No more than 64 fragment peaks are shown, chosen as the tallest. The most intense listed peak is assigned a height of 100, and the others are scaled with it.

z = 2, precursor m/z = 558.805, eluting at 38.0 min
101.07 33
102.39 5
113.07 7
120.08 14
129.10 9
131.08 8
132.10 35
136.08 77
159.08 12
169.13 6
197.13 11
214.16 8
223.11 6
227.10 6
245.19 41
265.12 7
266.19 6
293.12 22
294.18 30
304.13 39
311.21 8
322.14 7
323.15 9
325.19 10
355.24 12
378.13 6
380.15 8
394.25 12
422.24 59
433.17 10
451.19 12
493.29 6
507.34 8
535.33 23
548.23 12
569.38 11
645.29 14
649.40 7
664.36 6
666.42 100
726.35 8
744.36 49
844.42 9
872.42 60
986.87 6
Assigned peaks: 132.10 = y1 +L, 245.19 = y2 +L, 666.42 = y6, 159.08 = b2 +AS, 322.14 = b3 +Y, 451.19 = b4 +E, 548.23 = b5 +P, 645.29 = b6 +P, 744.36 = b7 +V, 872.42 = b8 +Q, 355.24 = y3-H2O, 649.40 = y6-NH3, 304.13 = b3-H2O, 726.35 = b7-H2O, 131.08 = a2, 844.42 = a8, 169.13 = internal PV-CO, 197.13 = internal PV, 227.10 = internal EP, 265.12 = internal YE-CO, 293.12 = internal YE, 294.18 = internal PPV, 325.19 = internal PVQ, 380.15 = internal SYE, 422.24 = internal PPVQ, 535.33 = internal PPVQL, 101.07 = imm Q, 136.08 = imm Y
Putative peptide: ASYEPPVQLL
Conf.: 99%
Modified residues: none | Chemical formula: C52H81N11O16 | Bonds covered: 8 of 9 | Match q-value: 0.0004 | Protein: NADH-quinone oxidoreductase subunit C (SAMN02745219_02981, A0A1M6KVJ9) | Protein positions: 2-11 | Observed mass: 1115.595 Da | Peptide ends: one end was not made by the enzyme | Order taken from the database: A1-S2

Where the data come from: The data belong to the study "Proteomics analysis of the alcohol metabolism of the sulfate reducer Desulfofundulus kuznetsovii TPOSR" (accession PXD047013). Origin (species): Desulfofundulus sp. TPOSR. Recorded for this sample: strain: TPOSR (DSM 110707); genome: GCF_011393055.1; material: cells; treatment: methanol (20 mM) as electron donor; time: mid-exponential phase. The digest was prepared with trypsin. Which instrument and fragmentation? Orbitrap Exploris 480 and HCD.